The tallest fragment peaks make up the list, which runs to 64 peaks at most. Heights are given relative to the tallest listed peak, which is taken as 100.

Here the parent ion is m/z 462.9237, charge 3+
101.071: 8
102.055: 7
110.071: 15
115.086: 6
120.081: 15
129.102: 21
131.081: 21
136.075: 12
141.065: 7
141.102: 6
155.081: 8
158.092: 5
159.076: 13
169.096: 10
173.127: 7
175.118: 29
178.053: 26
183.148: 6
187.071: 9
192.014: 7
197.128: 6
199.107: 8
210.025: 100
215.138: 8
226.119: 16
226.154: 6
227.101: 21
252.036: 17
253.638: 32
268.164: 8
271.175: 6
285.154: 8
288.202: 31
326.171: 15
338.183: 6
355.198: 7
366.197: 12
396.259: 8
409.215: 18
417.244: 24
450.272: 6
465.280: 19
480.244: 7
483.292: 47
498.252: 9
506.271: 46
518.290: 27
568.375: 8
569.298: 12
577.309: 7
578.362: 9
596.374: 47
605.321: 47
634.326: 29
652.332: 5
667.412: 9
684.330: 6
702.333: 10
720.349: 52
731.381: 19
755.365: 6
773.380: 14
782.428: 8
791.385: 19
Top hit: KPAVSIADSTELR
Conf.: secure
Mods: none | Share of listed intensity explained: 42% | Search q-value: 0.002 | Neutral mass: 1385.749 Da | Stretches of unproven order: K1-P2, A3-V4
Peaks accounted for:
101.071: 8 <unknown>
102.055: 7 <imm. E>
110.071: 15 <unknown>
115.086: 6 <unknown>
120.081: 15 <unknown>
129.102: 21 <unknown>
131.081: 21 <unknown>
136.075: 12 <unknown>
141.065: 7 <unknown>
141.102: 6 <unknown>
155.081: 8 <unknown>
158.092: 5 <y1-NH3>
159.076: 13 <unknown>
169.096: 10 <unknown>
173.127: 7 <unknown>
175.118: 29 <y1>
178.053: 26 <unknown>
183.148: 6 <unknown>
187.071: 9 <unknown>
192.014: 7 <unknown>
197.128: 6 <unknown>
199.107: 8 <unknown>
210.025: 100 <unknown>
215.138: 8 <unknown>
226.119: 16 <unknown>
226.154: 6 <b2>
227.101: 21 <unknown>
252.036: 17 <unknown>
253.638: 32 <unknown>
268.164: 8 <int PAV>
271.175: 6 <y2-NH3>
285.154: 8 <unknown>
288.202: 31 <y2>
326.171: 15 <unknown>
338.183: 6 <unknown>
355.198: 7 <int PAVS>
366.197: 12 <unknown>
396.259: 8 <b4>
409.215: 18 <unknown>
417.244: 24 <y3>
450.272: 6 <unknown>
465.280: 19 <b5-H2O>
480.244: 7 <unknown>
483.292: 47 <b5>
498.252: 9 <unknown>
506.271: 46 <unknown>
518.290: 27 <y4>
568.375: 8 <a6>
569.298: 12 <unknown>
577.309: 7 <unknown>
578.362: 9 <b6-H2O>
596.374: 47 <b6>
605.321: 47 <y5>
634.326: 29 <unknown>
652.332: 5 <unknown>
667.412: 9 <b7>
684.330: 6 <unknown>
702.333: 10 <y6-H2O>
720.349: 52 <y6>
731.381: 19 <unknown>
755.365: 6 <unknown>
773.380: 14 <y7-H2O>
782.428: 8 <b8>
791.385: 19 <y7>

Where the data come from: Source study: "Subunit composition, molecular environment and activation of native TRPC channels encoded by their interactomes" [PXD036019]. Species in the dataset: Mus musculus and Rattus norvegicus. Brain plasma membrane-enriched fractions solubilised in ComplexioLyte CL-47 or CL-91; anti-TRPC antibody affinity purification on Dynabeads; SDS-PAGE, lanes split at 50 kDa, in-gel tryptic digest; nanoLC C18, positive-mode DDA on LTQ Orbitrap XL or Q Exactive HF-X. Recorded for this sample: material: brain plasma membrane-enriched fraction; genotype: TRPC1 knockout; treatment: affinity purification with anti-TRPC1 antibodies (1A+1B); extract: solubilised in ComplexioLyte CL-91. Digestion was done with trypsin.